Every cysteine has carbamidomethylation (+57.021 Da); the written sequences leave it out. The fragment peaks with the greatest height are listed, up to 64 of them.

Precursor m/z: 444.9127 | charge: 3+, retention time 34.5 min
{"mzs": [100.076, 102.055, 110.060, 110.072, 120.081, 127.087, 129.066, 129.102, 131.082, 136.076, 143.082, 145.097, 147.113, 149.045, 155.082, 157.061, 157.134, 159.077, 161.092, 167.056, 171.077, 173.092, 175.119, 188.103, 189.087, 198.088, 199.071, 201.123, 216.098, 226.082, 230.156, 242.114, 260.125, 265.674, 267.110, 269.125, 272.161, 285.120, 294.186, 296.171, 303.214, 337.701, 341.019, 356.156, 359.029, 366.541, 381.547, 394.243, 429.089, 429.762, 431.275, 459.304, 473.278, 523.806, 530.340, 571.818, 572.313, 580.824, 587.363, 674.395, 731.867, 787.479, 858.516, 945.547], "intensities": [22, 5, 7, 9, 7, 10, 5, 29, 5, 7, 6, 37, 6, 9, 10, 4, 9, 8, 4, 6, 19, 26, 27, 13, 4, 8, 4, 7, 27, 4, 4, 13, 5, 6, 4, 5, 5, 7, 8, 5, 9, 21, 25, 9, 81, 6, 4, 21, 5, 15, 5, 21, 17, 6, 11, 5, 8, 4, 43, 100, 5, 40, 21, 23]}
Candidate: ATNTSALSGAGVKR (confidence 0.99)
Modifications: none
Monoisotopic mass: 1331.7157 Da
Precursor mass error: +0.4 ppm
Backbone bonds with an ion: 11 of 13
Protein: Sorting nexin-2 (DPMN_100729, A0A9D4LGF3)
Protein positions: 270-283
Matched peaks: y(7) = 674.395 | y(6) = 587.363 | y(8) = 787.479 | a(2) = 145.097 | int(TN) = 216.098 | y(1) = 175.119 | b(2) = 173.092 | y(10) = 945.547 | y(7)++ = 337.701 | y(9) = 858.516 | y(8)++ = 394.243 | y(4) = 459.304 | int(TS-H2O) = 171.077 | y(10)++ = 473.278 | y(9)++ = 429.762 | int(TN-CO) = 188.103 | int(TSA-H2O) = 242.114 | y(5) = 530.340 | b(2)-H2O = 155.082 | y(2) = 303.214 | int(TN-H2O) = 198.088 | y(12)-NH3++ = 572.313 | y(6)++ = 294.186 | int(SA) = 159.077 | int(LS) = 201.123 | y(5)++ = 265.674 | y(11)++ = 523.806 | int(TSA) = 260.125 | y(12)-H2O++ = 571.818 | b(3)-H2O = 269.125 | int(SA-CO) = 131.082 | int(SAL) = 272.161 | int(GA) = 129.066 | y(12)++ = 580.824 | int(TS-CO) = 161.092 | int(TS) = 189.087 | y(4)++ = 230.156

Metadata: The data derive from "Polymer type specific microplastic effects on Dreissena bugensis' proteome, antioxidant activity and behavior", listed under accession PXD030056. Sample organism: Dreissena rostriformis bugensis. Digestive gland lysed in urea/thiourea/CHAPS buffer, sonicated, reduced, alkylated and trypsin-digested in solution; nano-LC on PepMap C18 (50 cm) with 170 min gradient; Q Exactive HF-X data-dependent acquisition, top 15. The sample: material: digestive gland. Digestion: trypsin. Spectra from Q Exactive HF-X.